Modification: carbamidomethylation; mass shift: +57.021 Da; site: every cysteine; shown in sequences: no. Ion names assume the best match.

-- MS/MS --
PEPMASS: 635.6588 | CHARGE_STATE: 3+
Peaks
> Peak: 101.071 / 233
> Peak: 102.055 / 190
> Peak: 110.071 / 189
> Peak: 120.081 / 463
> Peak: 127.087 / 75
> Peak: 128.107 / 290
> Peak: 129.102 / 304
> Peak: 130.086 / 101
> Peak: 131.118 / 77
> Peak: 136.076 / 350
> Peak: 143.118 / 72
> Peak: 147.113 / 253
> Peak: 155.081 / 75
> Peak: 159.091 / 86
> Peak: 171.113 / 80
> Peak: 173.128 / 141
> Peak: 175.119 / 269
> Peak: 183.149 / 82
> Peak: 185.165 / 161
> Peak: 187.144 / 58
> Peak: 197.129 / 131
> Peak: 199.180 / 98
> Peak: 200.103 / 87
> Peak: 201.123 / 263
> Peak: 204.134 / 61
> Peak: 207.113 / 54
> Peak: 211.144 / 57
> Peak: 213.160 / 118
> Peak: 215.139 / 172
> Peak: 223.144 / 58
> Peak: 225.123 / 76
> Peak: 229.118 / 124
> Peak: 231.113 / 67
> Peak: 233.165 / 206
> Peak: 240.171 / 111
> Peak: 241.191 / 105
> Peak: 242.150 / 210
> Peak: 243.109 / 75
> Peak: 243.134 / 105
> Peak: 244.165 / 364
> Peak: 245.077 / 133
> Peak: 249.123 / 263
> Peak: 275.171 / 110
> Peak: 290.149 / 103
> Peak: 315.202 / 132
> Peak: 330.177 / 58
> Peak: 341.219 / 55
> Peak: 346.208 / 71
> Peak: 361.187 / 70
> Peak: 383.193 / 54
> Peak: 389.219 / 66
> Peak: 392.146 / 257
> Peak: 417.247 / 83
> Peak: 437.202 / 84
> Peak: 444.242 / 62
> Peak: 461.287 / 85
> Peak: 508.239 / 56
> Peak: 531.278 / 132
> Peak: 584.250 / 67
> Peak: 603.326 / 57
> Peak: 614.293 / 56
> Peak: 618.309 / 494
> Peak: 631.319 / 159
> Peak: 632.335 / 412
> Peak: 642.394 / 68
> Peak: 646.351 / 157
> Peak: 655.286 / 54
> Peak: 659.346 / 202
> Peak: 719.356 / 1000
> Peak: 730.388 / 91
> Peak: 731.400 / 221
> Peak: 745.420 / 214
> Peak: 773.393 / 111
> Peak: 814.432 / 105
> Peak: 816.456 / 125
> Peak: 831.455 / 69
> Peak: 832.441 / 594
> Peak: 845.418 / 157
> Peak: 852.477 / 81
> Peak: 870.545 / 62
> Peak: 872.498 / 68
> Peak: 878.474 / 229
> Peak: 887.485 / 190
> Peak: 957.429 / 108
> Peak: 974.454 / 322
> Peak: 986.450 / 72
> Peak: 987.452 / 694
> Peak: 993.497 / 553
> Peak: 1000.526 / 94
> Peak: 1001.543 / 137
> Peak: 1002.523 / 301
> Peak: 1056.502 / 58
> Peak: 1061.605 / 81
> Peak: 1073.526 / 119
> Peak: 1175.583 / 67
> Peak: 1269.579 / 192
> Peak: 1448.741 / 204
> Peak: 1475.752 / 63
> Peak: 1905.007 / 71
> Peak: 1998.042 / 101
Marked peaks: 147.113 -> y1 +K; 244.165 -> y2 +P; 315.202 -> y3 +A; 444.242 -> y4 +E; 531.278 -> y5 +S; 618.309 -> y6 +S; 719.356 -> y7 +T; 832.441 -> y8 +L; 1175.583 -> y11 +DEV; 389.219 -> b3 +FIQ; 631.319 -> b5 +NQ; 730.388 -> b6 +V; 845.418 -> b7 +D; 974.454 -> b8 +E; 1073.526 -> b9 +V; 129.102 -> y1-H2O; 130.086 -> y1-NH3; 814.432 -> y8-H2O; 614.293 -> b5-NH3; 957.429 -> b8-NH3; 1056.502 -> b9-NH3; 233.165 -> a2; 603.326 -> a5; 101.071 -> Imm-Q; 102.055 -> Imm-E; 120.081 -> Imm-F
Putative IDs:
- FIQNQVDEVLTSSEAPK (confidence 50%)
- FIQNQVDEVITSSEAPK (confidence 50%)
Leucine and isoleucine cannot be told apart here.
Observed mass: 1903.955 Da

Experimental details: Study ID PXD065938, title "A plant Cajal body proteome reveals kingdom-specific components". This sample is of Nicotiana benthamiana origin. Experimental condition: material: leaf nuclear fractions and isolated Cajal bodies; extract: fluorescence-activated sorted nuclei and particles, crosslink reversed; method: label-free, Orbitrap Exploris 480, top20 HCD; pooled peak list. The peptides come from proteins digested with trypsin. Where isotope peaks gave a fragment's charge, it was converted to its singly charged m/z.